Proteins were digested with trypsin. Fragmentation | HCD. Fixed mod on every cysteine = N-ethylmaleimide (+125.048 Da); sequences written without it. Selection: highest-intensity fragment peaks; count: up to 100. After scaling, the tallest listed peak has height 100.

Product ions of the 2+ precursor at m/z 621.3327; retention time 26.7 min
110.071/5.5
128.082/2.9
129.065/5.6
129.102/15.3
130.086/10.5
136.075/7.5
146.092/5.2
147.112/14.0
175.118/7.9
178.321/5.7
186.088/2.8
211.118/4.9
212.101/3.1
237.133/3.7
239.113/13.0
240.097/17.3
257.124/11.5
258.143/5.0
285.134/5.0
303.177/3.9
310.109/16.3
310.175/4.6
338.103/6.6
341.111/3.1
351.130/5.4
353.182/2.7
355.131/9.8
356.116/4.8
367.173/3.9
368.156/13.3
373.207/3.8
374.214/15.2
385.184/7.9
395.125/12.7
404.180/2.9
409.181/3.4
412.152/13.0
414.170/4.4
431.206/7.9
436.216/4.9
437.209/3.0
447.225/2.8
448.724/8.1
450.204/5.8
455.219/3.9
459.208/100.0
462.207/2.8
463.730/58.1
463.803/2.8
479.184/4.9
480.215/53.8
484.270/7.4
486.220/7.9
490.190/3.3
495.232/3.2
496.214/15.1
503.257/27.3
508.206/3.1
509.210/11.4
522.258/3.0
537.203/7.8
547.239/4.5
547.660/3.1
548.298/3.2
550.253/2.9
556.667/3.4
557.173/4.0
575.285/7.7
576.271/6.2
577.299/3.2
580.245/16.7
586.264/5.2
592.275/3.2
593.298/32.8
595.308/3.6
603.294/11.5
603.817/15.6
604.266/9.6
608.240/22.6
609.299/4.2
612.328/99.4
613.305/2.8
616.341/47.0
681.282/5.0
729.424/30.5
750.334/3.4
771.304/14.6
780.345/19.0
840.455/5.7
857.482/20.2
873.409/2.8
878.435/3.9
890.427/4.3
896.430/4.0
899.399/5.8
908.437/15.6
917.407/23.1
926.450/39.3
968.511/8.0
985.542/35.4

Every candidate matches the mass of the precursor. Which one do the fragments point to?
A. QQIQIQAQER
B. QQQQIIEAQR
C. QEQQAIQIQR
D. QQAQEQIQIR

Answer: B

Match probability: 99%
Fragment matches:
175.118,y1
303.177,y2
374.214,y3
503.257,y4
616.341,y5
729.424,y6
857.482,y7
985.542,y8
257.124,b2
385.184,b3
840.455,y7-17
968.511,y8-17
484.270,y8-18^2+
548.298,y9-18^2+
239.113,b2-18
240.097,b2-17
367.173,b3-18
368.156,b3-17
495.232,b4-18
496.214,b4-17
609.299,b5-17
612.328,parent-18^2+